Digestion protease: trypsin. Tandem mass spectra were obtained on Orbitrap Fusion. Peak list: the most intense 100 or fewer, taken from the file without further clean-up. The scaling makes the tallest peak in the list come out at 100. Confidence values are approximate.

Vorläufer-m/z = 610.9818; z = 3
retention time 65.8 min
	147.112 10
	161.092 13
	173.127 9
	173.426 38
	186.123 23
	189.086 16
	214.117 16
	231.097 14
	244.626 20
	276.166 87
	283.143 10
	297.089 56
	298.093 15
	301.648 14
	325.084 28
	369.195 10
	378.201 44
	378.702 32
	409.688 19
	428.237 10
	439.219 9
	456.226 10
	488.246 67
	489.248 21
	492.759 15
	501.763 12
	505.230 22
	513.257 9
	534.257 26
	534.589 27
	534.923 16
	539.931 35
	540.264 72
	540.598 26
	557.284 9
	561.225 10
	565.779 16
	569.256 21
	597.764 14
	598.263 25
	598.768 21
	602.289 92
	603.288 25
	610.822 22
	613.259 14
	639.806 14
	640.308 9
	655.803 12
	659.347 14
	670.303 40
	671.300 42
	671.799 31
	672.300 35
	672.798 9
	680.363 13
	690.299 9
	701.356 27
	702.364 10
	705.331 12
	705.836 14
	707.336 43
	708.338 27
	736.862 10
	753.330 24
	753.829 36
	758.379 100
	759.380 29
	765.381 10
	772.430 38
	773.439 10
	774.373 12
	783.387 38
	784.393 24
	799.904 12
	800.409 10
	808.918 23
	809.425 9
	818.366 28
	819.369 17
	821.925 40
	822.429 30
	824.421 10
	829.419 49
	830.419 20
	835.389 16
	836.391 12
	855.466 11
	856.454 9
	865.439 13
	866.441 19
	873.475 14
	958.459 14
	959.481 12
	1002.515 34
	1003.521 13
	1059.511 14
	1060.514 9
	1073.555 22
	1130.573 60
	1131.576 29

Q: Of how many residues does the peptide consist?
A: A total of 17 residues.

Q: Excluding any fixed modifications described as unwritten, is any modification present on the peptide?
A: No, none to report.

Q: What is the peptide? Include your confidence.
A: TSSNRILTEAGVNPDTR - high, 99%

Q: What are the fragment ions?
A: 276.166 = y2, 488.246 = y4, 244.626 = y4++, 602.289 = y5, 301.648 = y5++, 701.356 = y6, 758.379 = y7, 829.419 = y8, 958.459 = y9, 1059.511 = y10, 821.925 = y15++, 865.439 = y16++, 189.086 = b2, 659.347 = b6, 772.430 = b7, 873.475 = b8, 1002.515 = b9, 501.763 = b9++, 1073.555 = b10, 1130.573 = b11, 378.201 = b7-NH3++, 855.466 = b8-H2O, 856.454 = b8-NH3, 428.237 = b8-H2O++, 492.759 = b9-H2O++, 557.284 = b11-NH3++, 161.092 = a2, 186.123 = internal VN-CO, 214.117 = internal VN, 231.097 = internal TE, 378.702 = b7-NH3++ isotope, 489.248 = y4 isotope, 603.288 = y5 isotope, 702.364 = y6 isotope, 759.380 = y7 isotope, 773.439 = b7 isotope, 822.429 = y15++ isotope, 830.419 = y8 isotope, 1003.521 = b9 isotope, 1060.514 = y10 isotope, 1131.576 = b11 isotope

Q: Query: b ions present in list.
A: b2, b6, b7, b8, b9, b10 and b11.

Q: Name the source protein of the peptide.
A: Small ribosomal subunit protein uS13 (rpsM, A0A3E2V8Y6, Enterocloster citroniae), residues 28 to 44 (not unique: other genes encoding it, 1).